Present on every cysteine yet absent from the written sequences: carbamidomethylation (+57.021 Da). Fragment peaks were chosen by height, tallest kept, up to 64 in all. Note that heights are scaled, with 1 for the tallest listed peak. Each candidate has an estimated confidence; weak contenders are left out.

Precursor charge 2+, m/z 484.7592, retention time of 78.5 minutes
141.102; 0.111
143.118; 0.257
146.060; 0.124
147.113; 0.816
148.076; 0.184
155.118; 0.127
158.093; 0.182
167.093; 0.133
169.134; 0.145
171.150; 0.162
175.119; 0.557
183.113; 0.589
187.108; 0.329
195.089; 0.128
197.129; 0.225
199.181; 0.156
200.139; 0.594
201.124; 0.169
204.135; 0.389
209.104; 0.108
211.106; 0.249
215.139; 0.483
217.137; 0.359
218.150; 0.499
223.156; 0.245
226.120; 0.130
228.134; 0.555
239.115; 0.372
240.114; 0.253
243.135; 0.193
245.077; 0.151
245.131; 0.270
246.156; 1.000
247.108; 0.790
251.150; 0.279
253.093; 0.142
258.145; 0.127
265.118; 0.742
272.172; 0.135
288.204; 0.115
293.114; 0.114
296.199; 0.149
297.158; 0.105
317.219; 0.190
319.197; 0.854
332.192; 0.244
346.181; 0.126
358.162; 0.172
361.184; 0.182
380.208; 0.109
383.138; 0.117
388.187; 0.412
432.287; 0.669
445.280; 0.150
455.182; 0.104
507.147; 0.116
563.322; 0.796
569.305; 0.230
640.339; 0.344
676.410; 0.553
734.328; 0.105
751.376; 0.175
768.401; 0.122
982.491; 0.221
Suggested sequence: EYLMITAK, 99%
Formula: C44H73N9O13S | Calculated monoisotopic mass: 967.5049 Da | Mass error: -1.0 ppm | Matched intensity: 34% | Bond coverage: 6 of 7 | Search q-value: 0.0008 | Neutral mass: 967.504 Da | Residues whose order the peaks leave open: E1-Y2
Peaks accounted for:
y1 +K 147.113
y2 +A 218.150
y3 +T 319.197
y4 +I 432.287
y5 +M 563.322
y6 +L 676.410
b2 +EY 293.114
b6 751.376
y2-H2O 200.139
y2-NH3 201.124
b3-H2O 388.187
a2 265.118
MIT internal 346.181

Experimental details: In terms of species, the sample is from Rattus norvegicus. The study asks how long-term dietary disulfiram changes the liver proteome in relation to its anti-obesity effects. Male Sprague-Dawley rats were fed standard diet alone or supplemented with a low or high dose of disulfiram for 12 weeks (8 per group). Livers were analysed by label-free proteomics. The sample: strain: Sprague-Dawley; material: liver; treatment: disulfiram; dose: 100 mg/kg body weight; medium: standard diet; time: 12 weeks. Digestion enzyme: trypsin. Run on Q Exactive, fragmented with HCD.